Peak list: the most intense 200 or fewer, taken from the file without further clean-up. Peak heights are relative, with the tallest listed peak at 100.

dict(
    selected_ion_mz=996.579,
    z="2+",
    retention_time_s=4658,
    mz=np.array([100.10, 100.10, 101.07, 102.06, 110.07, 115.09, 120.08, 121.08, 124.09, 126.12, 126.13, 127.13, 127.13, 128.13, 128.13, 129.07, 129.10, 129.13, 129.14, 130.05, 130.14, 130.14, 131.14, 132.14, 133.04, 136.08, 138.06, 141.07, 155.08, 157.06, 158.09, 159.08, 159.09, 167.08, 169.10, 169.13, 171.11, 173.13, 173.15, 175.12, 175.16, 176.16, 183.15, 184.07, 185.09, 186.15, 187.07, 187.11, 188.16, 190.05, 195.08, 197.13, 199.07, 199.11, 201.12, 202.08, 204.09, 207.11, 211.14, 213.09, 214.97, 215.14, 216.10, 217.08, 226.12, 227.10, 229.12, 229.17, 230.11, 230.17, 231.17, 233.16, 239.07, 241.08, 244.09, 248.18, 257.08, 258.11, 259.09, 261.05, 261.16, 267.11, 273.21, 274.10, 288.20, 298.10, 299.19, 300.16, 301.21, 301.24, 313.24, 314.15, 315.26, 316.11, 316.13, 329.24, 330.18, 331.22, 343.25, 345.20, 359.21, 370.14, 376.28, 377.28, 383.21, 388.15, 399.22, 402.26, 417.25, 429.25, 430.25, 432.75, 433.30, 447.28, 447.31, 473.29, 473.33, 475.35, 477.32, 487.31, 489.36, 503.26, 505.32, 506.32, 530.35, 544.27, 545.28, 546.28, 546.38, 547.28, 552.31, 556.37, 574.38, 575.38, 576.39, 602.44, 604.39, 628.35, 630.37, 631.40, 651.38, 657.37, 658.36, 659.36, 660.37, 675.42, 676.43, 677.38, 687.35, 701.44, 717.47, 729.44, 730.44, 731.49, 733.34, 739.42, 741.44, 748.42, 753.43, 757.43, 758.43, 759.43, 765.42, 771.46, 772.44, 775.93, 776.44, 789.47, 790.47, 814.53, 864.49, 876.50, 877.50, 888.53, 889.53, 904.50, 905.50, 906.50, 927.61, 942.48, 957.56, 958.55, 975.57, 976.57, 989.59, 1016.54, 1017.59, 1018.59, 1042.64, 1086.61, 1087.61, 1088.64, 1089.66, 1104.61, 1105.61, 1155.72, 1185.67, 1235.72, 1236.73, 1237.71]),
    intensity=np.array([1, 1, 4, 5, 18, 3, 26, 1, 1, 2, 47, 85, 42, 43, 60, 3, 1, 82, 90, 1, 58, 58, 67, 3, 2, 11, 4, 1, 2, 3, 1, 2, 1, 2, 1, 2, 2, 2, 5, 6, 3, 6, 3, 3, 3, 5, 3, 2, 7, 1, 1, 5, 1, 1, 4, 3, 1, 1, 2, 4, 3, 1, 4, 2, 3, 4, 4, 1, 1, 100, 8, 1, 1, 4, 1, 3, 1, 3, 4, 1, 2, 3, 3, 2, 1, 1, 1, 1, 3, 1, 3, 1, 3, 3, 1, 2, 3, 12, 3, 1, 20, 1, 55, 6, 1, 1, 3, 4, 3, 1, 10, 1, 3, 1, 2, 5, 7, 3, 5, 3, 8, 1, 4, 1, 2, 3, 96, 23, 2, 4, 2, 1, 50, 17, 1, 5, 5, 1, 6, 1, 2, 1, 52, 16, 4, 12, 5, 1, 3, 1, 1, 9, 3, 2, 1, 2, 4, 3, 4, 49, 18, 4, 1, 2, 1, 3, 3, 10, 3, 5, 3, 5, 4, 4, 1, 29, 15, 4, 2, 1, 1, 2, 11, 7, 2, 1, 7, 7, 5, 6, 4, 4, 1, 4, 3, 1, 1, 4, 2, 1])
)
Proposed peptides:
* (+229.16)-EADLVFISVNTPTK(+229.16) - confident
PTMs: a TMT 6/10/11-plex tag on the N-terminus and a TMT 6/10/11-plex tag on K14
Share of listed intensity explained: 82%
Protein: UDP-glucose 6-dehydrogenase (Ugdh, O70475)
Position in protein: 81-94
Measured neutral mass: 1991.143 Da
Order not fixed by the main ion series: none
Assigned peaks: 230.17 tag ion, 545.28 b3, 129.14 tag reporter, 127.13 tag reporter, 129.13 tag reporter, 131.14 tag reporter, 128.13 tag reporter, 130.14 tag reporter, 130.14 tag reporter, 376.28 y1, 658.36 b4, 574.38 y3, 757.43 b5, 126.13 tag reporter, 128.13 tag reporter, 127.13 tag reporter, 904.50 b6, 120.08 F immonium, 546.28 b3 M+1, 359.21 b1, 758.43 b5 M+1, 575.38 y3 M+1, 659.36 b4 M+1, 905.50 b6 M+1, 331.22 a1, 675.42 y4, 975.57 y7, 430.25 b2, 789.47 y5, 729.44 a5, 231.17 tag ion M+1, 1018.59 b7 M+1, 976.57 y7 M+1, 1017.59 b7, 1086.61 b8-H2O, 377.28 y1 M+1, 630.37 a4, 477.32 y2, 102.06 E immonium, 676.43 y4 M+1, 876.50 a6, 201.12 internal-IS, 229.12 internal-DL, 547.28 b3 M+2, 1088.64 y8, 216.10 internal-NT, 906.50 b6 M+2, 759.43 b5 M+2, 888.53 y6, 1087.61 b8-H2O M+1, 877.50 a6 M+1, 1235.72 y9, 660.37 b4 M+2, 1104.61 b8, 402.26 a2, 1105.61 b8 M+1, 790.47 y5 M+1, 730.44 a5 M+1, 187.07 internal-AD, 399.22 internal-ADLV, 132.14 tag reporter M+1, 989.59 a7, 261.16 internal-FI, 171.11 internal-TP-CO, 739.42 b5-H2O, 159.08 internal-AD-CO, 173.13 internal-IS-CO, 187.11 internal-SV, 126.12 tag reporter, 1236.73 y9 M+1, 771.46 y5-H2O, 199.11 internal-TP, 1185.67 b9-H2O, 300.16 internal-ADL, 772.44 y5-NH3, 556.37 y3-H2O, 233.16 internal-FI-CO, 576.39 y3 M+2, 889.53 y6 M+1, 169.10 internal-SV-H2O, 121.08 F immonium M+1, 957.56 y7-H2O

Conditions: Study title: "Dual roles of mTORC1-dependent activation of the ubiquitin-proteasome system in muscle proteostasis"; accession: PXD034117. The sample comes from Mus musculus. The sample: material: skeletal muscle. The peptides result from digestion with trypsin. Instrument: Q Exactive HF.